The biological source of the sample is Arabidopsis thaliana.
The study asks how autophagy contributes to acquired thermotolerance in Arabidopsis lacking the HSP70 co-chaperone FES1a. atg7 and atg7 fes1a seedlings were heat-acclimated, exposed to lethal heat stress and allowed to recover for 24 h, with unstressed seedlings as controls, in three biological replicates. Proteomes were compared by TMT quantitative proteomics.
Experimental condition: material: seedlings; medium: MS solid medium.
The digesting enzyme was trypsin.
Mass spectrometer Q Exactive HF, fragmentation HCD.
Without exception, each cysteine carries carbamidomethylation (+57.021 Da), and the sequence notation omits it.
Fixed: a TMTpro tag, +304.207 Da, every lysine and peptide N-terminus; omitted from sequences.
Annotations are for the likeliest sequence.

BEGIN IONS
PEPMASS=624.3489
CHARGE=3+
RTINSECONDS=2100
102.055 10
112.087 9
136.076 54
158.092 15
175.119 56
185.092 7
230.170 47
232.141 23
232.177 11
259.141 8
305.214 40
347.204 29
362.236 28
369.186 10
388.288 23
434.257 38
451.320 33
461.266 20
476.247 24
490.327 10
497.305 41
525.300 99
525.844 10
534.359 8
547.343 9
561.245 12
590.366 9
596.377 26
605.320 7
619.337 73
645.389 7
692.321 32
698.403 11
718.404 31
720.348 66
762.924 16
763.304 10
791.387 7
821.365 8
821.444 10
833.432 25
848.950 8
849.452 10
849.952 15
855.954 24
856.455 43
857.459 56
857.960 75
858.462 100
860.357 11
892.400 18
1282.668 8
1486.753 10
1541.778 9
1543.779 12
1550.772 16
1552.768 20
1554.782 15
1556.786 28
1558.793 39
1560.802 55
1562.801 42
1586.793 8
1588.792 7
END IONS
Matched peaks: 175.119 (y1), 305.214 (whole tag), 434.257 (b1), 692.321 (y6), 347.204 (y3), 476.247 (y4), 892.400 (y8), 762.924 (b8²⁺), 158.092 (y1-NH3), 698.403 (b7²⁺), 102.055 (E immonium), 490.327 (b3²⁺), 525.844 (b4²⁺), 590.366 (b5²⁺), 547.343 (b2), 112.087 (R-NH3 immonium), 821.365 (y7), 259.141 (y2-NH3)
Best hit: EIKAESEEATR (secure)
Mods: only the fixed ones
Elemental formula: C67[13C]14H137N17[15N]4O28
Theoretical neutral mass: 1870.0293 Da
Share of listed intensity explained: 22%
Bonds covered: 8 of 10
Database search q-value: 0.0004